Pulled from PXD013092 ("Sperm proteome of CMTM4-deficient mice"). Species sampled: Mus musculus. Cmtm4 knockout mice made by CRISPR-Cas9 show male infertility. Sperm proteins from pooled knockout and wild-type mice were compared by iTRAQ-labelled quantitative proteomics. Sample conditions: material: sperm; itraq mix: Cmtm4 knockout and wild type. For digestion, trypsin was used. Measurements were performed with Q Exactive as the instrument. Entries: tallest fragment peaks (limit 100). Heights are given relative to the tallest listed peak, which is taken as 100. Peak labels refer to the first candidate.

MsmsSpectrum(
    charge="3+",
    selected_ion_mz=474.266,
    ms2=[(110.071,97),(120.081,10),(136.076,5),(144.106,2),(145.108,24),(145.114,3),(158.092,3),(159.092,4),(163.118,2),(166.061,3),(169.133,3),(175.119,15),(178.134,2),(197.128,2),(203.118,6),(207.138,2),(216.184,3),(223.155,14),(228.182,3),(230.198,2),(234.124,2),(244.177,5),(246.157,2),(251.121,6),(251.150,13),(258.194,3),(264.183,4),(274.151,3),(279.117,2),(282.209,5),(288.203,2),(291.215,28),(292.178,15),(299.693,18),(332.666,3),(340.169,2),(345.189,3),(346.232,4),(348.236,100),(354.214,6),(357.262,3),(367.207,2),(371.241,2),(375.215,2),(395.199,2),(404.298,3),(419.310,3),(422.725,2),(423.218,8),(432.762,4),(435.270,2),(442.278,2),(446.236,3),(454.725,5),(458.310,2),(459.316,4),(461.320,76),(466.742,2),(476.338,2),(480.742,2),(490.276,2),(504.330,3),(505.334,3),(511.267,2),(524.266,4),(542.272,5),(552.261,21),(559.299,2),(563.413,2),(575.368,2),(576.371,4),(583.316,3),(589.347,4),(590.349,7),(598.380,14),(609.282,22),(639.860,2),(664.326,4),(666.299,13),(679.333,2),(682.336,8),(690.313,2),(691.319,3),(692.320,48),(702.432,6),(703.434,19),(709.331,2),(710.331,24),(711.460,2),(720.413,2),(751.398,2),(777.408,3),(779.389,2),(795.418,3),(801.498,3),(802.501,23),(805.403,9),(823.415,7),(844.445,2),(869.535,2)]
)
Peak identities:
348.236: y2
110.071: imm H
461.320: y3
692.320: b5-H2O
291.215: y1
145.108: whole tag
710.331: b5
609.282: b4
552.261: b3
299.693: y4++
292.178: b1
223.155: int. LH-CO
598.380: y4
251.150: int. LH
120.081: imm F
805.403: b6-H2O
682.336: a5
423.218: b2
823.415: b6
264.183: a1
524.266: a3
795.418: a6
869.535: y7
711.460: y5
480.742: b7++
435.270: y7++
Proposed peptides:
- (itraq4)-FMEGTLHLGK(itraq4) [99%]
Measured neutral mass: 1419.776 Da
Order taken from the database: none